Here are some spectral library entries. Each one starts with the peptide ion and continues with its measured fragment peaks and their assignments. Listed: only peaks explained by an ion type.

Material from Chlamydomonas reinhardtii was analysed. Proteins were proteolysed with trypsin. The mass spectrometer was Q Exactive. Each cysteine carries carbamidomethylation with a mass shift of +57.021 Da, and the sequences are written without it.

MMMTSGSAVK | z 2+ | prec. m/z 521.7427
235.098 <113> "a2"
317.220 <22> "y3"
381.698 <36> "y8-H2O++"
394.123 <61> "b3"
461.270 <56> "y5"
495.172 <24> "b4"
548.302 <129> "y6"
649.353 <396> "y7"
708.249 <37> "b7-H2O"
762.394 <23> "y8-H2O"
780.391 <999> "y8"
911.424 <179> "y9"
Probability: 0.99

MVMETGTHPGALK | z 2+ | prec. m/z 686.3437
485.310 <273> "y5"
571.287 <161> "y11++"
723.408 <159> "y7"
780.434 <97> "y8"
881.483 <509> "y9"
887.375 <303> "b8"
992.519 <28> "y10-H2O"
1010.514 <145> "y10"
1141.577 <999> "y11"
Probability: 0.99

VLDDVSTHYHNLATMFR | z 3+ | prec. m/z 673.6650
436.227 <27> "int(HNLA)"
453.229 <49> "y3"
542.274 <48> "b5"
611.297 <58> "b6-H2O"
625.307 <89> "y5"
695.844 <18> "y11++"
846.400 <69> "y14++"
852.446 <38> "y7"
867.418 <34> "b8"
903.914 <309> "y15++"
960.469 <74> "y16++"
989.497 <35> "y8"
1135.539 <76> "y9-NH3"
1152.558 <32> "y9"
1806.824 <705> "y15"
2018.975 <999> "precursor"
Probability: 0.99